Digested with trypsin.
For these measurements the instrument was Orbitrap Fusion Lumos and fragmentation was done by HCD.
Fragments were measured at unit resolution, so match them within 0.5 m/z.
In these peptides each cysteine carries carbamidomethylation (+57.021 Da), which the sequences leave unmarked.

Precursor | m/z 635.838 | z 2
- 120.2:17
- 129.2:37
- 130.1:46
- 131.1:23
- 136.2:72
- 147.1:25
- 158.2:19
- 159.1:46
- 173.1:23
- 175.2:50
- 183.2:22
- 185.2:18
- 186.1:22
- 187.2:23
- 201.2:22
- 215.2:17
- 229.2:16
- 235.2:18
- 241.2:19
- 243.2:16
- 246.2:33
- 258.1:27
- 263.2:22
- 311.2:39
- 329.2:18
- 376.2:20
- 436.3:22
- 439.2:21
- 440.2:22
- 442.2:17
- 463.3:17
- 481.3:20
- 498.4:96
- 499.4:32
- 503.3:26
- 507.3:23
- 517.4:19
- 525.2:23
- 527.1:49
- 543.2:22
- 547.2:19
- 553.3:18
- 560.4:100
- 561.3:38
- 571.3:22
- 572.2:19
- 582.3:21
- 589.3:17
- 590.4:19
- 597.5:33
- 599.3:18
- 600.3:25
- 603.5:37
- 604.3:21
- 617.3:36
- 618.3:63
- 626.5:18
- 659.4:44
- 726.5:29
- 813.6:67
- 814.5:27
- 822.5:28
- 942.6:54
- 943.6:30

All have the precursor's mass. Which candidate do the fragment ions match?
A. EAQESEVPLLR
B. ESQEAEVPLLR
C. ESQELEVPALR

A; EAQESEVPLLR. How many b and y ions does each candidate match? 9 for A, 5 for B and 2 for C.

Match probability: 99%
Assigned peaks:
158.2	y1-NH3
173.1	a2
175.2	y1
183.2	b2-H2O
201.2	b2
311.2	b3-H2O
329.2	b3
440.2	b4-H2O
498.4	y4
499.4	y4 isotope
597.5	y5
726.5	y6
813.6	y7
814.5	y7 isotope
942.6	y8
943.6	y8 isotope